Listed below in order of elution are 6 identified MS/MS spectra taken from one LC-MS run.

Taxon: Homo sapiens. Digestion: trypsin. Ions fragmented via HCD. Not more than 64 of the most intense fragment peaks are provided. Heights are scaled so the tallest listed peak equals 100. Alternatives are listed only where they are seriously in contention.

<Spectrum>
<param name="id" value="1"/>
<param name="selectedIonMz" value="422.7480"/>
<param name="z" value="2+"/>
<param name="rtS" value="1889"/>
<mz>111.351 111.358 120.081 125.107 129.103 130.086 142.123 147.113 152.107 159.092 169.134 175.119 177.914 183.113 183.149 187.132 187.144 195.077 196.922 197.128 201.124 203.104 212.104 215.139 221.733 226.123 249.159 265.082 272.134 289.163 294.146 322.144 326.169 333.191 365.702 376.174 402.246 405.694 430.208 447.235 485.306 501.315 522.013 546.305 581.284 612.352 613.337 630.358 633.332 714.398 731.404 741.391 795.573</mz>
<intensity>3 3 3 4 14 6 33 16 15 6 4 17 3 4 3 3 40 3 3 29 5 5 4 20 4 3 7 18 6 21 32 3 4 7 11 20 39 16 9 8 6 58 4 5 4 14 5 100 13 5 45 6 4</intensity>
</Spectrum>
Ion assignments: 175.119: y1; 289.163: y2; 402.246: y3; 501.315: y4; 630.358: y5; 731.404: y6; 215.139: b2; 272.134: y2-NH3; 612.352: y5-H2O; 613.337: y5-NH3; 197.128: b2-H2O; 326.169: b3-H2O; 187.144: a2
Best hit: LTEVLNR (almost certain, 99%)
Order not shown by the fragments: none

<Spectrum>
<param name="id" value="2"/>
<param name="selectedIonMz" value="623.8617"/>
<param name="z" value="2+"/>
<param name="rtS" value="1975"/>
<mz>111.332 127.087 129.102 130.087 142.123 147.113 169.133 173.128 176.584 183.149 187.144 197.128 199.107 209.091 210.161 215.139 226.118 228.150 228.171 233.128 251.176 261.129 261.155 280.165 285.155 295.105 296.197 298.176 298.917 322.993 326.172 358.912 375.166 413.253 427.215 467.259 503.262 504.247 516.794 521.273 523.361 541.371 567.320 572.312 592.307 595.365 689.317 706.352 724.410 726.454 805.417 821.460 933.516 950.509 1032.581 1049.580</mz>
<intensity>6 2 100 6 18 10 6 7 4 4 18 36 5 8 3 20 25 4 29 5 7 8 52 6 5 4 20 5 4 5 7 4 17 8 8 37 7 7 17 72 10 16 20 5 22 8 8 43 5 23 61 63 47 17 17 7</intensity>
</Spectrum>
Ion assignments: 147.113: y1; 261.155: y2; 521.273: y4; 592.307: y5; 706.352: y6; 805.417: y7; 933.516: y8; 467.259: y8²⁺; 1032.581: y9; 516.794: y9²⁺; 567.320: y10²⁺; 215.139: b2; 541.371: b5; 726.454: b7; 129.102: y1-H2O; 130.087: y1-NH3; 503.262: y4-H2O; 504.247: y4-NH3; 689.317: y6-NH3; 197.128: b2-H2O; 296.197: b3-H2O; 523.361: b5-H2O; 187.144: a2; 228.171: internal VK; 285.155: internal VNA; 375.166: internal PYN; 413.253: internal KVNA
Best hit: ITVKVNAPYNK (almost certain, 99%)
Species: Homo sapiens
Order not shown by the fragments: P8-Y9

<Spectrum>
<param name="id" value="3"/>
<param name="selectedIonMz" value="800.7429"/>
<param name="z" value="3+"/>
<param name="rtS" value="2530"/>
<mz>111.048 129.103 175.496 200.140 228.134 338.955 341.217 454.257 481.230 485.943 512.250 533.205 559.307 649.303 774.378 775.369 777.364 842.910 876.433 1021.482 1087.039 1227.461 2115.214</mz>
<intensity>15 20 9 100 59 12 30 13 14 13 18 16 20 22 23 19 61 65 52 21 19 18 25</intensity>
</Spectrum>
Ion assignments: 512.250: y4; 649.303: y5; 777.364: y6; 876.433: y7; 559.307: y9²⁺; 774.378: y13²⁺; 842.910: y14²⁺; 228.134: b2; 341.217: b3; 1021.482: y17-NH3²⁺; 200.140: a2
Best hit: NIIQFVHGEEDLKVQHSSYR isolated at M+1 (highly likely, 90%)
Species: Homo sapiens
Order not shown by the fragments: N1-I2, Q4-V6, G8-D11, L12-K13, S17-R20

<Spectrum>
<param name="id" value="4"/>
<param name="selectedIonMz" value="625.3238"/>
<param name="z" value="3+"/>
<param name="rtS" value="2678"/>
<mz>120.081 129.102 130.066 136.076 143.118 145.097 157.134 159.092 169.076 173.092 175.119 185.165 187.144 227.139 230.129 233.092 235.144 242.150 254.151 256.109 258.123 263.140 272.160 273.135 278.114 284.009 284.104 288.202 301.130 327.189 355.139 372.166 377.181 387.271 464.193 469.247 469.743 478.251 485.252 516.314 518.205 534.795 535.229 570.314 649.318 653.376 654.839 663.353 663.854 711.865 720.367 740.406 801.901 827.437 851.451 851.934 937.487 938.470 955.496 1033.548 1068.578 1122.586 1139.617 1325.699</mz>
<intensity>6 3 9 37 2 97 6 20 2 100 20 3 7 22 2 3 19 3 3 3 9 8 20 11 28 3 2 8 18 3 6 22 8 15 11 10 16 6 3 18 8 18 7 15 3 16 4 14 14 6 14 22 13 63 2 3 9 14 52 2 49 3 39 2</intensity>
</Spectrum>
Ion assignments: 175.119: y1; 288.202: y2; 387.271: y3; 516.314: y4; 653.376: y5; 327.189: y5²⁺; 740.406: y6; 827.437: y7; 955.496: y8; 478.251: y8²⁺; 1068.578: y9; 534.795: y9²⁺; 1139.617: y10; 570.314: y10²⁺; 1325.699: y11; 663.353: y11²⁺; 720.367: y12²⁺; 801.901: y13²⁺; 173.092: b2; 272.160: b3; 937.487: y8-H2O; 938.470: y8-NH3; 469.247: y8-H2O²⁺; 469.743: y8-NH3²⁺; 1122.586: y10-NH3; 654.839: y11-NH3²⁺; 711.865: y12-NH3²⁺; 254.151: b3-H2O; 145.097: a2; 230.129: internal WA-CO; 235.144: internal VY-CO; 242.150: internal LQ; 258.123: internal WA; 263.140: internal VY; 273.135: internal NW-CO; 278.114: internal YN; 301.130: internal NW; 372.166: internal NWA; 377.181: internal VYN; 464.193: internal YNW; 485.252: internal NWAL; 535.229: internal YNWA; 136.076: Y immonium; 159.092: W immonium; 663.854: y11²⁺ isotope
Best hit: TAVYNWALQSSHEVIR (almost certain, 99%)
Species: Homo sapiens
Order not shown by the fragments: T1-A2

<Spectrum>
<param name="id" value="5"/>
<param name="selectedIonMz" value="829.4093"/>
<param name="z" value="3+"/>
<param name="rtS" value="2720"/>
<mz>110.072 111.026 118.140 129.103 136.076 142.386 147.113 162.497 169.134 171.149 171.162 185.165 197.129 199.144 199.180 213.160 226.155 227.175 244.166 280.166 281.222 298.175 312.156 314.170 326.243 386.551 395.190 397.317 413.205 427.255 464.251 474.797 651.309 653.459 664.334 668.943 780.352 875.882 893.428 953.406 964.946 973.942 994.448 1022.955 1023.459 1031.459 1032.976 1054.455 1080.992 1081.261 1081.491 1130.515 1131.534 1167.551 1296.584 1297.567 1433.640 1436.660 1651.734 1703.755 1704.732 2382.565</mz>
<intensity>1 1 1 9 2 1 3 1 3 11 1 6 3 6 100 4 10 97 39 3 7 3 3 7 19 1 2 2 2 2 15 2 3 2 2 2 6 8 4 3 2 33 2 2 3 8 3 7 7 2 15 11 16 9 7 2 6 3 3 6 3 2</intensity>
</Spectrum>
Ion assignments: 147.113: y1; 244.166: y2; 464.251: y4; 664.334: y6; 953.406: y8; 1054.455: y9; 1167.551: y10; 1296.584: y11; 1433.640: y12; 875.882: y15²⁺; 973.942: y17²⁺; 1031.459: y18²⁺; 1080.992: y19²⁺; 1130.515: y20²⁺; 227.175: b2; 326.243: b3; 129.103: y1-H2O; 226.155: y2-H2O; 964.946: y17-H2O²⁺; 1022.955: y18-NH3²⁺; 199.180: a2; 169.134: internal PV-CO; 171.149: internal VV-CO; 185.165: internal LV-CO; 197.129: internal PV; 199.144: internal VV; 213.160: internal LV; 280.166: internal PVT-H2O; 298.175: internal PVT; 312.156: internal VDP; 314.170: internal VVD; 413.205: internal DPVT; 427.255: internal LVVD; 651.309: internal PVTSEH; 110.072: H immonium; 136.076: Y immonium; 1023.459: y18-NH3²⁺ isotope; 1081.491: y19²⁺ isotope
Best hit: ILVVDPVTSEHELTC[Carbamidomethyl]Q[Deamidated]AEGYPK (almost certain, 99%)
Species: Homo sapiens
Order not shown by the fragments: P6-V7, T8-E10, C15-Q16, A17-E18, G19-Y20

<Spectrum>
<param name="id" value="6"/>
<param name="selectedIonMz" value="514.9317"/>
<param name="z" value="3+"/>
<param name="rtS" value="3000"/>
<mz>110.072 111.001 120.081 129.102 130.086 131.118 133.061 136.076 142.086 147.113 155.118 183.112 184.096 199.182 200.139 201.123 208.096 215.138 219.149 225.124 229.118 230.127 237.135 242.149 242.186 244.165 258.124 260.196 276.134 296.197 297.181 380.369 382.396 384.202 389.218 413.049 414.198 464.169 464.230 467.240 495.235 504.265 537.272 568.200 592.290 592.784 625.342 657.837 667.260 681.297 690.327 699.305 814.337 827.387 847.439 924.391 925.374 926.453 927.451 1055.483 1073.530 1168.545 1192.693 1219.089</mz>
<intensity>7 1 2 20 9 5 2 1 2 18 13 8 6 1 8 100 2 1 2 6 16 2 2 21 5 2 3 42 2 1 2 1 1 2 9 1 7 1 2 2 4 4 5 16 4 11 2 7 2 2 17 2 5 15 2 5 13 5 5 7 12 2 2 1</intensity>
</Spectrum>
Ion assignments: 147.113: y1; 260.196: y2; 504.265: y4; 690.327: y6; 827.387: y7; 414.198: y7²⁺; 926.453: y8; 1073.530: y9; 657.837: y11²⁺; 229.118: b2; 129.102: y1-H2O; 130.086: y1-NH3; 242.186: y2-H2O; 592.290: y10-H2O²⁺; 592.784: y10-NH3²⁺; 201.123: a2; 237.135: internal VH; 242.149: internal IQ; 276.134: internal QF; 384.202: internal FVH; 389.218: internal IQF; 110.072: H immonium; 120.081: F immonium; 927.451: y8 isotope
Best hit: N[Deamidated]IIQFVHGEEDLK (almost certain, 99%)
Species: Homo sapiens
Order not shown by the fragments: N1-I2, I3-Q4, G8-E9, E10-D11